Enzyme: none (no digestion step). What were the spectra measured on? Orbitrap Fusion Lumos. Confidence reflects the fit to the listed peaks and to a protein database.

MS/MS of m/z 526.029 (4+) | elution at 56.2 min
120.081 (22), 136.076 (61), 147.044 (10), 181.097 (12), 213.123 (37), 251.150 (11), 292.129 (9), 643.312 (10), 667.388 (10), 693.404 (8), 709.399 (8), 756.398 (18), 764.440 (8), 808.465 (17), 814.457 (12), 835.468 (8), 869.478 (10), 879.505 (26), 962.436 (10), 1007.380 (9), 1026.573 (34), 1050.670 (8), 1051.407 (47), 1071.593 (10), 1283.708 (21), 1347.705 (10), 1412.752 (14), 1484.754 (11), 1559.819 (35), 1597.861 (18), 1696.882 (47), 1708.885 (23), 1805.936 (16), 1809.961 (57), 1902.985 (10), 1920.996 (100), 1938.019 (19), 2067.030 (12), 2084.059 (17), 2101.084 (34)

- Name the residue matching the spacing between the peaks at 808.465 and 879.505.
  Observed difference: 71.040. Matching residue: alanine (A). Residue mass: 71.037.

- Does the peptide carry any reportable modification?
  Nope.

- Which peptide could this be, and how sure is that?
  YQLHFEGSLFAVDRPKPP
Reliability: very high, 99%
Other possibilities: nothing close

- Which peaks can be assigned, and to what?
  F immonium = 120.081 | Y immonium = 136.076 | y2 = 213.123 | int. LH = 251.150 | b2 = 292.129 | y6 = 709.399 | y7 = 808.465 | y8 = 879.505 | b8 = 962.436 | y9 = 1026.573 | y12 = 1283.708 | y13 = 1412.752 | y14 = 1559.819 | y15 = 1696.882 | y16 = 1809.961 | y17-NH3 = 1920.996 | y17 = 1938.019 | p = 2101.084

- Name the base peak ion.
  You are looking at y17-NH3 at m/z 1920.996, which corresponds to the last 17 residues (QLHFEGSLFAVDRPKPP), charge 1+ after loss of ammonia.

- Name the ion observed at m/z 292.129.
  At m/z 292.129 the ion is b2, which denotes the first 2 residues (YQ), charge 1+.

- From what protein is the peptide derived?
  Natural cytotoxicity triggering receptor 1 (NCR1, O76036), residues 58 to 75.